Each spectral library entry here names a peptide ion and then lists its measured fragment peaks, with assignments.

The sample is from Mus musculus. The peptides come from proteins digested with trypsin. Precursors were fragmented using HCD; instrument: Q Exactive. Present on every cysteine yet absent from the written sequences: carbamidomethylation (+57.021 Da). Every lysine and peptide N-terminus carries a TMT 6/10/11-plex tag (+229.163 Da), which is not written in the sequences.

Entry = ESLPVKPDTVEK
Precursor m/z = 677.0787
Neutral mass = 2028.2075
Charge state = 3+
"ProductMz","Int.","assignment"
"110.072","133",""
"173.150","49",""
"175.119","100",""
"175.156","41",""
"176.160","56",""
"186.153","38",""
"188.160","81",""
"229.167","27",""
"230.170","936","whole tag"
"246.127","34",""
"248.181","32",""
"304.162","71",""
"313.244","41",""
"315.259","136",""
"331.218","53","a1"
"343.255","247",""
"359.212","90","b1"
"376.276","332","y1"
"408.273","106",""
"415.250","28",""
"418.250","39","a2"
"446.245","176","b2"
"471.350","41",""
"474.295","198",""
"505.319","131","y2"
"526.763","79",""
"531.334","80","a3"
"541.319","35","b3-H2O"
"542.860","47",""
"545.368","65",""
"554.387","39","internal PVK"
"556.858","123","b6^2+"
"559.330","164","b3"
"570.417","47",""
"573.364","76",""
"586.338","44",""
"588.356","122",""
"601.864","27",""
"602.362","72",""
"637.891","42","y7^2+"
"644.881","65",""
"645.381","1000",""
"647.827","33",""
"656.382","29","b4"
"662.898","177","b8^2+"
"669.869","31",""
"683.502","26",""
"702.405","93",""
"705.434","168","y4"
"717.398","91",""
"735.950","85","y9^2+"
"755.449","45","b5"
"816.469","82",""
"914.481","44",""
"915.462","80",""
"917.517","179","y6"
"928.530","27",""
"936.550","56",""
"947.509","120",""
"1060.594","41",""
"1131.630","41",""
"1132.628","117",""
"1134.636","114",""
"1314.762","28",""
Estimated confidence: 99%